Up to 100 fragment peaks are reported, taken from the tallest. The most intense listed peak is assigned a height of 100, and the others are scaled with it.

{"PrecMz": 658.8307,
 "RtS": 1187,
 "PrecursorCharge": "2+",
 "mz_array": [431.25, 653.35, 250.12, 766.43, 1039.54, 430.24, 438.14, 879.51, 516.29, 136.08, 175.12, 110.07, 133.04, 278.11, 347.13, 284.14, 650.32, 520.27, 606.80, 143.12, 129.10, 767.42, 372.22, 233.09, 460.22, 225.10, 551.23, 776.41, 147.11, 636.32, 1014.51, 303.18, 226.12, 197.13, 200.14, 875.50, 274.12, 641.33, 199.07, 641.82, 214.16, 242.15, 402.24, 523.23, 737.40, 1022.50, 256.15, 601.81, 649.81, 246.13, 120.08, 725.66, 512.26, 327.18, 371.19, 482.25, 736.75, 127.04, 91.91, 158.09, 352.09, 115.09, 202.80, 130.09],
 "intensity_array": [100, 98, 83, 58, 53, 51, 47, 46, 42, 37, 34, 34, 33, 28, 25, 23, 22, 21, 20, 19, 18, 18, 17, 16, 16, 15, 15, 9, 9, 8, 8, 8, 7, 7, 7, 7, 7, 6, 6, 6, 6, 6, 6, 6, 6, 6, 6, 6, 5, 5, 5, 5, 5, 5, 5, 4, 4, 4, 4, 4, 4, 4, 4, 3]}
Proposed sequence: NYC(cam)LIHNVQR - 99%
Modified residues: carbamidomethylation on C3
Residues whose order the peaks leave open: none
Fragment assignments: y5 (653.35) | a2 (250.12) | y6 (766.43) | y8 (1039.54) | b3 (438.14) | y7 (879.51) | y4 (516.29) | imm. Y (136.08) | y1 (175.12) | imm. H (110.07) | imm. C(cam) (133.04) | b2 (278.11) | p-NH3++ (650.32) | y8++ (520.27) | b4 (551.23) | y5-NH3 (636.32) | y2 (303.18) | int(C(cam)L) (274.12) | y3 (402.24) | a4 (523.23) | y9++ (601.81) | p-H2O++ (649.81) | int(C(cam)L-CO) (246.13) | y5++ (327.18) | y1-NH3 (158.09)

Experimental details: The sample under study is from Homo sapiens. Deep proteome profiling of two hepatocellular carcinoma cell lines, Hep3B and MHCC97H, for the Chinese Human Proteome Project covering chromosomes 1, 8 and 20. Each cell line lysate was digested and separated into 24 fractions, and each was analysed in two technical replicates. Experimental condition: run type: fraction series; strain: Hep3B; material: cells; health: hepatocellular carcinoma; method: Q Exactive, data-dependent LC-MS/MS; fraction: fraction 6. Fragmentation technique: HCD.